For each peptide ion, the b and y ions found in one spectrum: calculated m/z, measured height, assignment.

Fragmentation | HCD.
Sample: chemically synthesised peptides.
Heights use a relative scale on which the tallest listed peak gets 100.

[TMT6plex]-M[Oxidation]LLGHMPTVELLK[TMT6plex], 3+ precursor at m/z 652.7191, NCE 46
	366.2469,1.0 "y4^2"
	376.2757,100.0 "y1"
	377.2056,37.0 "b1"
	399.2307,29.0 "b5^2"
	464.7509,3.0 "b6^2"
	489.3598,74.0 "y2"
	490.2897,43.0 "b2"
	602.4438,43.0 "y3"
	603.3737,38.0 "b3"
	660.3952,93.0 "b4"
	731.4865,37.0 "y4"
	797.4541,14.0 "b5"
	830.5549,16.0 "y5"
	928.4946,1.0 "b6"
	931.6025,10.0 "y6"
	1028.6553,11.0 "y7"

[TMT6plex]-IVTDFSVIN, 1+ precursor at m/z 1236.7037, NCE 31
	246.1448,2.0 "y2"
	343.2543,36.0 "b1"
	442.3227,35.0 "b2"
	543.3704,15.0 "b3"
	658.3973,100.0 "b4"
	805.4657,42.0 "b5"
	892.4977,98.0 "b6"
	991.5662,65.0 "b7"
	1104.6503,47.0 "b8"

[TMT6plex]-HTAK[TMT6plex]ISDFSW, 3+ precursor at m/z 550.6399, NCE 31
	205.0972,17.0 "y1"
	292.1292,14.0 "y2"
	367.2291,4.0 "b1"
	448.7896,12.0 "b4^2"
	468.2768,1.0 "b2"
	505.3316,10.0 "b5^2"
	548.8476,7.0 "b6^2"
	606.3611,100.0 "b7^2"
	679.8953,36.0 "b8^2"
	723.4113,39.0 "b9^2"

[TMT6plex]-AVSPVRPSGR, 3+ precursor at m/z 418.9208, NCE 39
	175.1190,40.0 "y1"
	208.6162,12.0 "y4^2"
	232.1404,6.0 "y2"
	286.6668,3.0 "y5^2"
	301.2073,31.0 "b1"
	319.1725,13.0 "y3"
	336.2010,14.0 "y6^2"
	384.7274,13.0 "y7^2"
	400.2757,45.0 "b2"
	416.2252,100.0 "y4"
	420.2687,11.0 "b6^2"
	428.2434,11.0 "y8^2"
	477.7776,15.0 "y9^2"
	487.3078,93.0 "b3"
	540.8218,6.0 "b9^2"
	683.4290,6.0 "b5"
	768.4475,2.0 "y7"
	855.4796,2.0 "y8"

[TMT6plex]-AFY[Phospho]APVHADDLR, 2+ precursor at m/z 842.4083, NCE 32
	175.1190,24.0 "y1"
	288.2030,100.0 "y2"
	301.2073,28.0 "b1"
	403.2299,22.0 "y3"
	448.2757,12.0 "b2"
	518.2569,3.0 "y4"
	548.2650,5.0 "b7^2"
	583.7835,2.0 "b8^2"
	589.2940,7.0 "y5"
	641.2969,5.0 "b9^2"
	691.3054,10.0 "b3"
	692.3083,5.0 "y11^2"
	698.8104,9.0 "b10^2"
	726.3529,20.0 "y6"
	755.3525,3.0 "b11^2"
	762.3425,18.0 "b4"
	922.4741,14.0 "y8"
	958.4637,15.0 "b6"
	993.5112,6.0 "y9"
	1095.5226,4.0 "b7"
	1166.5597,3.0 "b8"
	1236.5409,5.0 "y10"
	1281.5867,7.0 "b9"
	1383.6093,8.0 "y11"
	1396.6136,20.0 "b10"
	1509.6976,4.0 "b11"

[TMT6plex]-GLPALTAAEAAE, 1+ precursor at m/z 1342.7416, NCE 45
	148.0604,1.0 "y1"
	287.1917,100.0 "b1"
	400.2757,67.0 "b2"
	497.3285,11.0 "b3"
	568.3656,25.0 "b4"
	681.4497,6.0 "b5"
	782.4974,3.0 "b6"

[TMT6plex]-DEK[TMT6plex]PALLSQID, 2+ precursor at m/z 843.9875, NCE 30
	134.0448,2.0 "y1"
	247.1288,6.0 "y2"
	345.1971,15.0 "b1"
	375.1874,2.0 "y3"
	462.2195,2.0 "y4"
	474.2397,6.0 "b2"
	500.2974,11.0 "b5^2"
	556.8394,31.0 "b6^2"
	575.3035,1.0 "y5"
	613.3815,46.0 "b7^2"
	656.8975,32.0 "b8^2"
	720.9268,100.0 "b9^2"
	777.4688,50.0 "b10^2"
	831.4976,11.0 "b3"
	856.4775,4.0 "y8"
	999.5875,3.0 "b5"
	1112.6716,5.0 "b6"
	1225.7556,4.0 "b7"
	1312.7877,2.0 "b8"

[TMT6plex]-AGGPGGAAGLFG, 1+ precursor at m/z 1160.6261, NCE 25
	301.2073,12.0 "b1"
	358.2288,8.0 "b2"
	415.2502,19.0 "b3"
	512.3030,4.0 "b4"
	569.3245,11.0 "b5"
	626.3459,20.0 "b6"
	697.3831,57.0 "b7"
	746.3832,26.0 "y9"
	768.4202,66.0 "b8"
	803.4046,13.0 "y10"
	825.4417,41.0 "b9"
	860.4261,26.0 "y11"
	938.5257,100.0 "b10"
	1085.5941,73.0 "b11"